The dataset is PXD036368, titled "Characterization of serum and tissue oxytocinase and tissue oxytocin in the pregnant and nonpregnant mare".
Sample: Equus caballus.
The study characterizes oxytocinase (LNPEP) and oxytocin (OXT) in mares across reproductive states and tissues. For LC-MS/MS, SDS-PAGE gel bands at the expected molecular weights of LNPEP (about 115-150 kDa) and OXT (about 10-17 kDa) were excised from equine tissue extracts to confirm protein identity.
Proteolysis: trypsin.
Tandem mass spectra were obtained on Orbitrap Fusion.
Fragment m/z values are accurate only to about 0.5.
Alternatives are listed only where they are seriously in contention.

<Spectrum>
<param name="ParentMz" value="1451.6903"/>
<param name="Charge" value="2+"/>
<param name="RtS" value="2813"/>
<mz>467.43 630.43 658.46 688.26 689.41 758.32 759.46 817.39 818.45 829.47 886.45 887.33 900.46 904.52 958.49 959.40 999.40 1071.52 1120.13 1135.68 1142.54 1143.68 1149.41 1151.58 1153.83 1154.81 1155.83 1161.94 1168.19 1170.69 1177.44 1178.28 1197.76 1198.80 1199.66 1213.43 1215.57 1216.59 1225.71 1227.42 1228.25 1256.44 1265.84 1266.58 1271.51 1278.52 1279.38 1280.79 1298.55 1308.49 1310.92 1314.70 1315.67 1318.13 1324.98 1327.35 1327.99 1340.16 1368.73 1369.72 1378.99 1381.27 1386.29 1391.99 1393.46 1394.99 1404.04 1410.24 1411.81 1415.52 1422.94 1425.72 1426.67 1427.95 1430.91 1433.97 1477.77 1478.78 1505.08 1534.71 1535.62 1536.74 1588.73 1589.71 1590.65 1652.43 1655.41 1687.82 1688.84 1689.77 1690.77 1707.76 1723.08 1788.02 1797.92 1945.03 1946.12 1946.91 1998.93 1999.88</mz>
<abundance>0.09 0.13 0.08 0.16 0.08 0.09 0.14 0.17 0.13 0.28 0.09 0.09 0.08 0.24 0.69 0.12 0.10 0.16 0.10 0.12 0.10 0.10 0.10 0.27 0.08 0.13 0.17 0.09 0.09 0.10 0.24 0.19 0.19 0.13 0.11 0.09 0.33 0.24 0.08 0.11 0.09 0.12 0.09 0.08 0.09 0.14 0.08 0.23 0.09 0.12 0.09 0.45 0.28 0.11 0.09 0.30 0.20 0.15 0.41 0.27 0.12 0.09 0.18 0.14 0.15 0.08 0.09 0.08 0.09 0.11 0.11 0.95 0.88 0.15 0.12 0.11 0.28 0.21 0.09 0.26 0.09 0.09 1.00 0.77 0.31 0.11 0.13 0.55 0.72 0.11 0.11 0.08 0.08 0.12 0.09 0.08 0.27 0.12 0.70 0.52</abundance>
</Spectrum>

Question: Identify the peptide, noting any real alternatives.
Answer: AAAEFVVESPDVVYGPEAIEAQYEYR
Conf.: confident

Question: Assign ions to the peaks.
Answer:
630.43,y_4
688.26,b_7
689.41,b_7 iso1
758.32,y_5
817.39,b_8
829.47,y_6
886.45,b_9-H2O
904.52,b_9
958.49,y_7
959.40,y_7 iso1
1071.52,y_8
1142.54,y_9
1215.57,b_12
1216.59,b_12 iso1
1271.51,y_10
1280.79,y_22 2+
1314.70,b_13
1315.67,b_13 iso1
1368.73,y_11
1369.72,y_11 iso1
1425.72,y_12
1426.67,y_12 iso1
1477.77,b_14
1478.78,b_14 iso1
1534.71,b_15
1535.62,b_15 iso1
1588.73,y_13
1589.71,y_13 iso1
1687.82,y_14
1945.03,b_19
1998.93,y_17
1999.88,y_17 iso1

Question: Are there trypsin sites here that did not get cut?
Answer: None were missed.